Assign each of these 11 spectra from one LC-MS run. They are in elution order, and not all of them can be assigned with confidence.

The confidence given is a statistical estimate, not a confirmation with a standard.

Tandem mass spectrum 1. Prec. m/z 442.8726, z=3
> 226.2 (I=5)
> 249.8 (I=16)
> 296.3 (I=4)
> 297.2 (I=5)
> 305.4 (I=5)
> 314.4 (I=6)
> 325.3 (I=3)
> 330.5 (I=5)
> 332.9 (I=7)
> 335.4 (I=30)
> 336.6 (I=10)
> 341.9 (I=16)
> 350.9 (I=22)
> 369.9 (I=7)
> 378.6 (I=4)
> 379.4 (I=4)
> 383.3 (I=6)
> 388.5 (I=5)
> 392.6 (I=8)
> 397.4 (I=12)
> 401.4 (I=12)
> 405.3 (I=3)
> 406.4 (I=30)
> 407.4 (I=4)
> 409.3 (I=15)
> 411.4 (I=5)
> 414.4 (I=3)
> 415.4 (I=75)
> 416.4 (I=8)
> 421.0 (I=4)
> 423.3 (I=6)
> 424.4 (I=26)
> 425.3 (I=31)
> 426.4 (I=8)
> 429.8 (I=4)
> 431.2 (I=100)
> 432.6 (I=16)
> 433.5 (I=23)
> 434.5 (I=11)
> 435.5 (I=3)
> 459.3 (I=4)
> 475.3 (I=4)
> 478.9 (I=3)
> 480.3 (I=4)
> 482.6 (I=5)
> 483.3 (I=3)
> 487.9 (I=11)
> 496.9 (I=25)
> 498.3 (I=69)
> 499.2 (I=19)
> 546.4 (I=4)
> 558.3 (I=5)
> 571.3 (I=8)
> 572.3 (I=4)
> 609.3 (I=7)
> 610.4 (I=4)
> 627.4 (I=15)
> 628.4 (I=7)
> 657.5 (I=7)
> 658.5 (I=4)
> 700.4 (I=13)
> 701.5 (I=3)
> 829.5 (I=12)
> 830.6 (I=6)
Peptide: unknown

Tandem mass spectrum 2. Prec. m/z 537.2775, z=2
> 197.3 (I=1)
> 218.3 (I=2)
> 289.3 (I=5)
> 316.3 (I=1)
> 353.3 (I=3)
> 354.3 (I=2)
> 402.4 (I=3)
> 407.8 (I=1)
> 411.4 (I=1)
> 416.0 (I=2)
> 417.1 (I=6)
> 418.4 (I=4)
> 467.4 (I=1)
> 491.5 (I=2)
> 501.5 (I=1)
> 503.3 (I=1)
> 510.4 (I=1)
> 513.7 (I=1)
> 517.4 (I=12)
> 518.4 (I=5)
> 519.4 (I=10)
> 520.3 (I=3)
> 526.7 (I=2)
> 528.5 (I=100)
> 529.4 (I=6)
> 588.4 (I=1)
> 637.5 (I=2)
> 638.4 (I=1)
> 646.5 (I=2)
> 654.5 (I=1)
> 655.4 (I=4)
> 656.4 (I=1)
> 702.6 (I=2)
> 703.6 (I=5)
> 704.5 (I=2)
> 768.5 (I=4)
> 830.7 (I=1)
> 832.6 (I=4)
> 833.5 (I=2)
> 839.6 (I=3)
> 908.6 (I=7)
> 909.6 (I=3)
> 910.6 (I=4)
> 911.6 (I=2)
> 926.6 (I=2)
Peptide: QLEE(+57.02)DIAAK
Reliability: moderate
Alternatives: QLE(+57.02)EDIAAK (very weak)
The doubt is over which residue is modified.
Interpreted peaks (first sequence):
289.3	y3
402.4	y4
517.4	y5
703.6	y6
832.6	y7
417.1	y7^2+
353.3	b3-H2O
655.4	b5-NH3
768.5	b6-NH3
839.6	b7-NH3
910.6	b8-NH3
528.5	parent-H2O^2+
518.4	y5 iso1
656.4	b5-NH3 iso1
704.5	y6 iso1
833.5	y7 iso1
911.6	b8-NH3 iso1

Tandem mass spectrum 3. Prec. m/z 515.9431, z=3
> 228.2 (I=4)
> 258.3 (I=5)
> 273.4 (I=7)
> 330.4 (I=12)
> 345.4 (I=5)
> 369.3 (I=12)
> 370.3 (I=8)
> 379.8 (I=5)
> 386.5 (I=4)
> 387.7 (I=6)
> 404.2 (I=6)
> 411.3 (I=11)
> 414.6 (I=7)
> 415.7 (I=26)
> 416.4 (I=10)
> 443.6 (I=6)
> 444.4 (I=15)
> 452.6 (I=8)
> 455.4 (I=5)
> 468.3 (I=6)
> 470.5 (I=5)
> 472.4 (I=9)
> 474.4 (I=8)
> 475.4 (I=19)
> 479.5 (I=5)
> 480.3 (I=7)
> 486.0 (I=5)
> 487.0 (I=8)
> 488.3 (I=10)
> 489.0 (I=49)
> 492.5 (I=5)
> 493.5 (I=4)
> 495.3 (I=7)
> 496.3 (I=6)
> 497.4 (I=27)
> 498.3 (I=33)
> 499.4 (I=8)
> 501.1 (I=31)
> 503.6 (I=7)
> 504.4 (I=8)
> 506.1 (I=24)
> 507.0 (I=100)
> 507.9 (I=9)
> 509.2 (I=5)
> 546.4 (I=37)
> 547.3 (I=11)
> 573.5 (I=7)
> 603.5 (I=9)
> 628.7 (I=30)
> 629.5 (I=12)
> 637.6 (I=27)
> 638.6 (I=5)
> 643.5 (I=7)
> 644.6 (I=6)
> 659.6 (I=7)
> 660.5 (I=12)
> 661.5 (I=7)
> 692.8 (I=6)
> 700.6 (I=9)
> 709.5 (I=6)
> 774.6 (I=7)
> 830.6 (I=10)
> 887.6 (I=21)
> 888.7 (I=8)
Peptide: (+57.02)-SKQLEEDIAAKEK
Reliability: weak
Alternatives: SK(+57.02)QLEEDIAAKEK (very weak)
The doubt is over which residue is modified.
Interpreted peaks (first sequence):
404.2	y3
475.4	y4
546.4	y5
659.6	y6
330.4	y6^2+
774.6	y7
452.6	y8^2+
573.5	y10^2+
637.6	y11^2+
643.5	b5
887.6	b7
444.4	b7^2+
501.1	b8^2+
700.6	b12^2+
497.4	b4-NH3
547.3	y5 iso1
888.7	b7 iso1

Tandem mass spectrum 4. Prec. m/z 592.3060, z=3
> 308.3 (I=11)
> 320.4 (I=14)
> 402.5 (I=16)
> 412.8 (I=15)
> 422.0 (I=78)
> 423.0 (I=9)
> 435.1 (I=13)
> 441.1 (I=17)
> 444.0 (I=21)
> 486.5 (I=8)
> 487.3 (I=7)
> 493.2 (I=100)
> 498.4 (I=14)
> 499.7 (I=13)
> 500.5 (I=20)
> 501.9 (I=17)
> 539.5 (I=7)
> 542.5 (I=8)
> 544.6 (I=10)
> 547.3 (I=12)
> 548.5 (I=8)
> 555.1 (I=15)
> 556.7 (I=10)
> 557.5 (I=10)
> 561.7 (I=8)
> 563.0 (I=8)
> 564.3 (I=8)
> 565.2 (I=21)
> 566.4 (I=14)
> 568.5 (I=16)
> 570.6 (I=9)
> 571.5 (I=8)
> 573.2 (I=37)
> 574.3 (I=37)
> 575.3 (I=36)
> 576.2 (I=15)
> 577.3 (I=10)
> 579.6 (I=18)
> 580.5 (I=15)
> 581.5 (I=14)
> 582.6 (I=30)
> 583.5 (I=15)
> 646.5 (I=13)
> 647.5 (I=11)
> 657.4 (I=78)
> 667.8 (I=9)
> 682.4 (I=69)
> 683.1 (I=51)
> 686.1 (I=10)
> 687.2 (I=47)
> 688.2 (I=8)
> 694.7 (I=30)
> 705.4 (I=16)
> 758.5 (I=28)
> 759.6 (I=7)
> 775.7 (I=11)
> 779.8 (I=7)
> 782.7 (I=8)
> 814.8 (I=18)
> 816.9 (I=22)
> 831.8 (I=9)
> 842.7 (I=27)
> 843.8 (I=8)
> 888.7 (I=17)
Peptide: AAEDRSKQLEEDIAAK as its M+1 isotope
Reliability: moderate
Alternatives: AAEDRSKQ(+0.98)LEEDIAAK (very weak)
A deamidated peptide is hard to tell from a heavier isotope of the unmodified one.
Interpreted peaks (first sequence):
402.5	y4
646.5	y6
775.7	y7
888.7	y8
573.2	y10^2+
694.7	y12^2+
816.9	y14^2+
758.5	b7
444.0	b8^2+
565.2	b10^2+
687.2	b12^2+
814.8	b15^2+
759.6	b7 iso1

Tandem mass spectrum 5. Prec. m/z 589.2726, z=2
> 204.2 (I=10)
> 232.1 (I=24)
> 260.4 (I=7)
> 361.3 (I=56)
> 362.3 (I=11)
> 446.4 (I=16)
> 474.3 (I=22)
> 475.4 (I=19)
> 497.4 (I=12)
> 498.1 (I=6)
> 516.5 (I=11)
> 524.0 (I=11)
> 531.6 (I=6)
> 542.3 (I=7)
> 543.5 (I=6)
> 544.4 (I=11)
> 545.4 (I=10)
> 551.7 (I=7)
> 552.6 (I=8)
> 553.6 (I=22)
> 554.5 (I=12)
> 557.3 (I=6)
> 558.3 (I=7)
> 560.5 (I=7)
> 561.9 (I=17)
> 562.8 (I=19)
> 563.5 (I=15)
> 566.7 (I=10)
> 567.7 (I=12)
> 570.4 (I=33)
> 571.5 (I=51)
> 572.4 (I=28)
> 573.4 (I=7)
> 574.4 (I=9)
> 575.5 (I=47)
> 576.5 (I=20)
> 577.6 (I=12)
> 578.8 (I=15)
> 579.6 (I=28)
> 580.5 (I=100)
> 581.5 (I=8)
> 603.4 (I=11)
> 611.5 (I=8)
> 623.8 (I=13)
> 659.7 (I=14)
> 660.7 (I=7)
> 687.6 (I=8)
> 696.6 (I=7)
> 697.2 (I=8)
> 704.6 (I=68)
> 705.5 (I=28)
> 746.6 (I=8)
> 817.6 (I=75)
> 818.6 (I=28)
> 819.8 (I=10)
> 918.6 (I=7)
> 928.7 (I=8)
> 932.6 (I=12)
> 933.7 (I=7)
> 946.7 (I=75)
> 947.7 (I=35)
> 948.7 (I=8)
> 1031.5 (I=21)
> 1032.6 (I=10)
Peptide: C(+57.02)AELEEE(+57.02)LK
Reliability: moderate
Alternatives: C(+57.02)AELEE(+57.02)ELK (very weak)
The doubt is over which residue is modified.
Interpreted peaks (first sequence):
260.4	y2
446.4	y3
575.5	y4
704.6	y5
817.6	y6
946.7	y7
232.1	b2
361.3	b3
474.3	b4
603.4	b5
918.6	b7
1031.5	b8
928.7	y7-H2O
204.2	a2
580.5	parent-H2O^2+
362.3	b3 iso1
576.5	y4 iso1
705.5	y5 iso1
818.6	y6 iso1
947.7	y7 iso1
1032.6	b8 iso1

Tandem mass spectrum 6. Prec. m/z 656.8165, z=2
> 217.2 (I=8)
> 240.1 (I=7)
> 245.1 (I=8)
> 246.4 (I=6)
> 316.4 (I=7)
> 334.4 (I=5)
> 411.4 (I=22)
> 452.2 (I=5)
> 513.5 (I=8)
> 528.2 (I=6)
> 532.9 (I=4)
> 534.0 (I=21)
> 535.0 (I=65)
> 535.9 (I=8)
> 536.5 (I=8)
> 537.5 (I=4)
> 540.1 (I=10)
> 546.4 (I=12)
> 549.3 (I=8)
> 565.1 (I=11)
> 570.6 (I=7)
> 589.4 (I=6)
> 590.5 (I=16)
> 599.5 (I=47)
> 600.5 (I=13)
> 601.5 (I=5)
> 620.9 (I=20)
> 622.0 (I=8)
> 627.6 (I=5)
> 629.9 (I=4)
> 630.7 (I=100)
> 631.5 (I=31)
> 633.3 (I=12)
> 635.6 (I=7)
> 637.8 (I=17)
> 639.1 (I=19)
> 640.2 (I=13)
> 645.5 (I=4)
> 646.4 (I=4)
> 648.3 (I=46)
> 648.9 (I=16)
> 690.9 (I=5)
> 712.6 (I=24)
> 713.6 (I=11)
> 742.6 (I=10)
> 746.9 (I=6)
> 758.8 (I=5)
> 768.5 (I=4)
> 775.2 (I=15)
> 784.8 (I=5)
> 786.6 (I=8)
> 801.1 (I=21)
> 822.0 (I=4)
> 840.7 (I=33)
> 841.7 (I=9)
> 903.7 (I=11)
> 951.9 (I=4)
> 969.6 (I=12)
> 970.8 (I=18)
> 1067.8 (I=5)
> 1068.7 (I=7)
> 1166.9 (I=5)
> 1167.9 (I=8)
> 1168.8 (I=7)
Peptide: DEVEKYSESVK
Reliability: very strong
Alternatives: none close
Calculated mass: 1311.6194 Da | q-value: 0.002 | Stretches of unproven order: S7-S9, V10-K11
Interpreted peaks:
549.3	y5
712.6	y6
840.7	y7
969.6	y8
1068.7	y9
535.0	y9^2+
599.5	y10^2+
245.1	b2
1067.8	b9
590.5	y10-H2O^2+
217.2	a2
648.3	parent-H2O^2+
713.6	y6 iso1
841.7	y7 iso1

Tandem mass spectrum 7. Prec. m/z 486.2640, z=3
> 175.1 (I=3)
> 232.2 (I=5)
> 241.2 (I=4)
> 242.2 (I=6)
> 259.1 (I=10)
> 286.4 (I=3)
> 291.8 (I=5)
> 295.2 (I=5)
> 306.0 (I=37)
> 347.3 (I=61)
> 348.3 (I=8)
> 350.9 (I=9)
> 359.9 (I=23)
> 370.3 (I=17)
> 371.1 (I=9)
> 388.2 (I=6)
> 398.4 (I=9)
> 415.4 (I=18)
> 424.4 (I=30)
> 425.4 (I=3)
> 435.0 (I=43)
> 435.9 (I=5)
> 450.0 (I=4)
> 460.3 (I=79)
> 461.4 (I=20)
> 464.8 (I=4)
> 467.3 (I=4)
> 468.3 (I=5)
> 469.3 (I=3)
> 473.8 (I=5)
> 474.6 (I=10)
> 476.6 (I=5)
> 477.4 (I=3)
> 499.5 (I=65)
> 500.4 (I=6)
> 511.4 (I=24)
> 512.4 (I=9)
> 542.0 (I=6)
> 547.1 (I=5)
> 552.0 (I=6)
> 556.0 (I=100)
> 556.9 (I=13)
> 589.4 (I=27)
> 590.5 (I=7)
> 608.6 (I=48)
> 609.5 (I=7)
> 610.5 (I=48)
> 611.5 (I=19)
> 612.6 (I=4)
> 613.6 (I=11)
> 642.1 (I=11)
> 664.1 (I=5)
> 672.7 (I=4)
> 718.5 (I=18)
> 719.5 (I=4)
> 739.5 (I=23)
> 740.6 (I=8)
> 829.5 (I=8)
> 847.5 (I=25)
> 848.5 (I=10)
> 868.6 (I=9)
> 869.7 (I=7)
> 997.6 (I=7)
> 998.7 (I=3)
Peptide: RIQLVEEELD(+57.02)R
Reliability: moderate
Alternatives: none close
Interpreted peaks:
175.1	y1
347.3	y2
460.3	y3
589.4	y4
295.2	y4^2+
718.5	y5
359.9	y5^2+
847.5	y6
424.4	y6^2+
473.8	y7^2+
398.4	b3
511.4	b4
610.5	b5
306.0	b5^2+
739.5	b6
868.6	b7
435.0	b7^2+
997.6	b8
499.5	b8^2+
556.0	b9^2+
350.9	y5-H2O^2+
415.4	y6-H2O^2+
464.8	y7-H2O^2+
242.2	a2
370.3	a3 or b6^2+
642.1	b10^2+ or y10-H2O^2+
461.4	y3 iso1
512.4	b4 iso1
590.5	y4 iso1
611.5	b5 iso1
719.5	y5 iso1
740.6	b6 iso1
848.5	y6 iso1
998.7	b8 iso1

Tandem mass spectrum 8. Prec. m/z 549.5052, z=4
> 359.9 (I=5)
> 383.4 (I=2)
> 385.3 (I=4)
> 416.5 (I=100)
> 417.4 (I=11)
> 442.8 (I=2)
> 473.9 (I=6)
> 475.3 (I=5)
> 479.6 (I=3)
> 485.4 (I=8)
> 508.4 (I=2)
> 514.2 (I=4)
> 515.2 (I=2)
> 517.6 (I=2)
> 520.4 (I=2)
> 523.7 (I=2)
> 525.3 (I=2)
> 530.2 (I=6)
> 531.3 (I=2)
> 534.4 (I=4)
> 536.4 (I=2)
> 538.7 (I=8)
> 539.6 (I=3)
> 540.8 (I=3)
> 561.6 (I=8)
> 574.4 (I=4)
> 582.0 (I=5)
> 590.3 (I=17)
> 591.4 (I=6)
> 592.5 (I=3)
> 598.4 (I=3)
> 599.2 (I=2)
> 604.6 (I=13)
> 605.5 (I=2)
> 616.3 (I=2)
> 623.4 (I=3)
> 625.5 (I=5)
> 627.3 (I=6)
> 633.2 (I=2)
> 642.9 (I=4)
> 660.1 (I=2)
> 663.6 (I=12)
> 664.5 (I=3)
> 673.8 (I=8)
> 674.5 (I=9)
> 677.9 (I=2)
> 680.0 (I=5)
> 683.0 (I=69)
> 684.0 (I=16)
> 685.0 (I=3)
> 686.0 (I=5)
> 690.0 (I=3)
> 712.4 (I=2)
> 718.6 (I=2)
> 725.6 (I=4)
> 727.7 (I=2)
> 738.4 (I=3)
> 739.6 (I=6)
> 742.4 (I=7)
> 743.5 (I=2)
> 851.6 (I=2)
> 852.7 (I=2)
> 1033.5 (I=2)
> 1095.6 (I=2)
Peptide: GT(-18.01)EDELDKYSEDLKDAQEK
Reliability: very weak
Alternatives: GTED(-18.01)ELDKYSEDLKDAQEK (very weak); GTE(-18.01)DELDKYSEDLKDAQEK (very weak); GTEDELD(-18.01)KYSEDLKDAQEK (very weak)
The doubt is over which residue is modified.
Interpreted peaks (first sequence):
475.3	y4
590.3	y5
416.5	y7^2+
663.6	y11^2+
485.4	y12^3+
604.6	y15^3+
385.3	b4
514.2	b5
627.3	b6
742.4	b7
1033.5	b9
683.0	b12^2+
673.8	b12-H2O^2+
591.4	y5 iso1
743.5	b7 iso1

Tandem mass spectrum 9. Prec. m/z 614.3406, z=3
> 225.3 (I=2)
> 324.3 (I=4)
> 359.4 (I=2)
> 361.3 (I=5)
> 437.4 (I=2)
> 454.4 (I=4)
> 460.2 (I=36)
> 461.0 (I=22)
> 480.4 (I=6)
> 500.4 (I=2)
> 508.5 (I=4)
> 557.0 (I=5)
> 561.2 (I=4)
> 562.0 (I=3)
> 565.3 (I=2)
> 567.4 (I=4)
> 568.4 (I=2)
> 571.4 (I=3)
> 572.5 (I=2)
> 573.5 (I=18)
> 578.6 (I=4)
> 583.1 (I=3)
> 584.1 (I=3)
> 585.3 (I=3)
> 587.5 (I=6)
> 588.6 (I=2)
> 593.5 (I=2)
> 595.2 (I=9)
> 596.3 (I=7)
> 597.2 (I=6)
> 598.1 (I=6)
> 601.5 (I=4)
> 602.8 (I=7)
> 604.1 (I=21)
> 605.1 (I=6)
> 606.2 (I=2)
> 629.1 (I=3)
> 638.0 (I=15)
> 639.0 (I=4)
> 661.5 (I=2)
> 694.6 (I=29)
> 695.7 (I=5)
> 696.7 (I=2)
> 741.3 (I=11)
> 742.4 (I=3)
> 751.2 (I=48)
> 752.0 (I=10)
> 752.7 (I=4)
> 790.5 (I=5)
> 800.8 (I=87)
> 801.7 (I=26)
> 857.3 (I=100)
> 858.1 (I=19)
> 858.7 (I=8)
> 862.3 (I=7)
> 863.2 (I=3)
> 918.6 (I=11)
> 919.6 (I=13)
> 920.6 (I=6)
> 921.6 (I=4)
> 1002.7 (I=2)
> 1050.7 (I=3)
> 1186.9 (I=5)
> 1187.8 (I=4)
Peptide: KLVILEGELERAEE(+57.02)R
Reliability: moderate
Alternatives: KLVILEGELERAE(+57.02)ER (very weak)
The doubt is over which residue is modified.
Interpreted peaks (first sequence):
361.3	y2
561.2	y4
480.4	y7^2+
573.5	y9^2+
638.0	y10^2+
694.6	y11^2+
751.2	y12^2+
800.8	y13^2+
857.3	y14^2+
454.4	b4
567.4	b5
741.3	b13^2+
437.4	b4-NH3

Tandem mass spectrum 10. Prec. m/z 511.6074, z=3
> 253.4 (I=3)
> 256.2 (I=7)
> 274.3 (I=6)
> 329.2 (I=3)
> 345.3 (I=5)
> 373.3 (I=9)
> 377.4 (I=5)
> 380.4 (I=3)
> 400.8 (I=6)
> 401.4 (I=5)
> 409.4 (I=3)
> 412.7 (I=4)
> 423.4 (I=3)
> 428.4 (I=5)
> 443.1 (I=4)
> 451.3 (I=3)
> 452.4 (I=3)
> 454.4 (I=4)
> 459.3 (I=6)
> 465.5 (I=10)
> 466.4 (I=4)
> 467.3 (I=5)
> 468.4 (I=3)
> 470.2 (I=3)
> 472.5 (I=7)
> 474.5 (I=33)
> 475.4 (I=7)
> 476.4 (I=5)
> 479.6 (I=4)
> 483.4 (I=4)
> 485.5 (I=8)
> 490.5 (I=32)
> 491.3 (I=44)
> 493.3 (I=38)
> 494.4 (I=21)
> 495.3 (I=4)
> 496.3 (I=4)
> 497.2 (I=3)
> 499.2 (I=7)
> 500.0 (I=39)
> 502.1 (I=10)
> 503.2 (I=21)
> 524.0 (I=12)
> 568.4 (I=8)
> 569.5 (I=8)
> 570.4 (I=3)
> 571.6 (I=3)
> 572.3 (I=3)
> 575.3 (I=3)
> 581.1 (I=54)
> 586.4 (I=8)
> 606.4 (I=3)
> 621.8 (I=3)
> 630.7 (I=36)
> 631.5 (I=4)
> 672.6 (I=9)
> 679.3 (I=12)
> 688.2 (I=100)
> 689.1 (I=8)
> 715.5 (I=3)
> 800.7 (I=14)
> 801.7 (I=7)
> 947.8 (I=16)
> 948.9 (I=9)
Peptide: none found

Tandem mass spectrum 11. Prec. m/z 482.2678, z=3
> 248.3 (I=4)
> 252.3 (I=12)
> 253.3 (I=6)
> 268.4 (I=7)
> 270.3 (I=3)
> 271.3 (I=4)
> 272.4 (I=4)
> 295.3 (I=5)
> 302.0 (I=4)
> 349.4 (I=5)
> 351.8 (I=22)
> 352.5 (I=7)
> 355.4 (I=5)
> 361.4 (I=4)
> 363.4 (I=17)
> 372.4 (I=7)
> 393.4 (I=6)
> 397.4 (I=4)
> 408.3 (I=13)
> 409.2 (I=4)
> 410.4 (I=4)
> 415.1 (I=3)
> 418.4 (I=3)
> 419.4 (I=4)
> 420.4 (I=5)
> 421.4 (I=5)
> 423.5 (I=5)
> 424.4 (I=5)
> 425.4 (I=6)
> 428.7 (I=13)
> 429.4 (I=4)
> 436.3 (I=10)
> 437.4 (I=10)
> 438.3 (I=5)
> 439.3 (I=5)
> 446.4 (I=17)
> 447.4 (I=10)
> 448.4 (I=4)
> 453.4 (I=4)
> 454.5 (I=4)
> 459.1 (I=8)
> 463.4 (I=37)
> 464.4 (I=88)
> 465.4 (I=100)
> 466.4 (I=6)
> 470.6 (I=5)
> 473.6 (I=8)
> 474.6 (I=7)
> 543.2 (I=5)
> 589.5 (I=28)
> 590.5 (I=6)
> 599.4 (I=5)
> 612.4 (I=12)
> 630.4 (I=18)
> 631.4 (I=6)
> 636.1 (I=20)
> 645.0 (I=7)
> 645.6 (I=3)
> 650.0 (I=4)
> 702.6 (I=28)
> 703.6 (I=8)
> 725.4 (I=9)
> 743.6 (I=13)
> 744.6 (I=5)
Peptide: GVDE(+57.02)ATIIDILTK
Reliability: weak
Alternatives: GVD(+57.02)EATIIDILTK (very weak)
The doubt is over which residue is modified.
Interpreted peaks (first sequence):
248.3	y2
361.4	y3
589.5	y5
702.6	y6
351.8	y6^2+
408.3	y7^2+
630.4	b6
743.6	b7
636.1	y11-H2O^2+
612.4	b6-H2O
363.4	b7-H2O^2+
631.4	b6 iso1
703.6	y6 iso1
744.6	b7 iso1

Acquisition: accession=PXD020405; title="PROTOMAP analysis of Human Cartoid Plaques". The sample analysed here came from Homo sapiens. The sample: material: carotid atherosclerotic plaque tissue; clinical group: carotid atherosclerosis; method: SDS-PAGE in-gel tryptic digest, label-free LC-MS/MS; fraction: gel band 14. Digestion enzyme: trypsin. Peptides were fragmented with CID. Fragment tolerance: 0.5 m/z.